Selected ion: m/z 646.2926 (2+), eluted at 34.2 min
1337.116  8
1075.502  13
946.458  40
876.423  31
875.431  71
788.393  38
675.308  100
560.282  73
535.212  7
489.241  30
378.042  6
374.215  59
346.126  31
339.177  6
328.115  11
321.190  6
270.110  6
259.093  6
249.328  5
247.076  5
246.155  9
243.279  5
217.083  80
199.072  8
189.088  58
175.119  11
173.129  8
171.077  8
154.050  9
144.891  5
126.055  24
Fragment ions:
175.119 → y1
246.155 → y2
374.215 → y3
489.241 → y4
560.282 → y5
675.308 → y6
788.393 → y7
875.431 → y8
946.458 → y9
1075.502 → y10
217.083 → b2
346.126 → b3
199.072 → b2-H2O
328.115 → b3-H2O
189.088 → a2
259.093 → int. EE
Peptide call: SEEASLDADQAR
How sure: very strong
PTMs: none
Chemical formula: C50H82N16O24
Calculated monoisotopic mass: 1290.5688 Da
Precursor mass error: +1.4 ppm
Cleavages seen: 10 of 11
From protein: High affinity cationic amino acid transporter 1 (SLC7A1, P30825)
Species: Homo sapiens
Neutral mass: 1290.571 Da
Residues whose order the peaks leave open: S1-E2

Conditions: Material from Homo sapiens was analysed. Ion dissociation was performed by HCD.